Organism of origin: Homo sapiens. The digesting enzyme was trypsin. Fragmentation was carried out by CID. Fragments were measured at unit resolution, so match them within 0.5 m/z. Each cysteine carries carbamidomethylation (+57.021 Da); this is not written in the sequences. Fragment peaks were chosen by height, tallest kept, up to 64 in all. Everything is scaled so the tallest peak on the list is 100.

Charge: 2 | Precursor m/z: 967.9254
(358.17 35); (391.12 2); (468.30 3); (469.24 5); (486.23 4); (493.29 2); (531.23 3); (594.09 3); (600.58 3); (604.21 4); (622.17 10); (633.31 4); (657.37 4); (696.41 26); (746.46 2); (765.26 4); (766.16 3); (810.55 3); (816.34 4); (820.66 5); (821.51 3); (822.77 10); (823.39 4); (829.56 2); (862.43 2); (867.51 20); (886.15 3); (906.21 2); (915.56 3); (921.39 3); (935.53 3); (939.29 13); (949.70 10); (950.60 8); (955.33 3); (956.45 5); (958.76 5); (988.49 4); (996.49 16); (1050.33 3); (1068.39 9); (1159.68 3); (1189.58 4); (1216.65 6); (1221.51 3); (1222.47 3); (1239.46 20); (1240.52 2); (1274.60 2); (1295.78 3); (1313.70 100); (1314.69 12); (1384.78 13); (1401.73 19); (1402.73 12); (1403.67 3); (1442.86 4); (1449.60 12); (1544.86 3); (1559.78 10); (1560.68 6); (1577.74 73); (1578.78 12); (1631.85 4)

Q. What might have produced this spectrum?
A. CE(+14.02)SCAPGYEGNPIQPGGK [90%]

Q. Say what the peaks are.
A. y13 1313.70, b14 1577.74, y4 358.17, y7 696.41, b11 1239.46, y9 867.51, y10 996.49, y14 1384.78, b8 939.29, b13 1449.60, y13+i 1314.69, b14+i 1578.78, b14-H2O 1559.78, b5 622.17, b9 1068.39, y12 1216.65, y5-NH3 469.24, y5 486.23, b5-H2O 604.21, y13^2 657.37, y16 1631.85, y16^2 816.34, y11 1159.68, y5-H2O 468.30, y15 1544.86, b9-H2O 1050.33, y8 810.55, y13-H2O 1295.78, b11-H2O 1221.51, b8-H2O 921.39, b11+i 1240.52, b3 391.12

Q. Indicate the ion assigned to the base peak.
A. Identity of m/z 1313.70: y13 - the last 13 residues (PGYEGNPIQPGGK), charge 1+.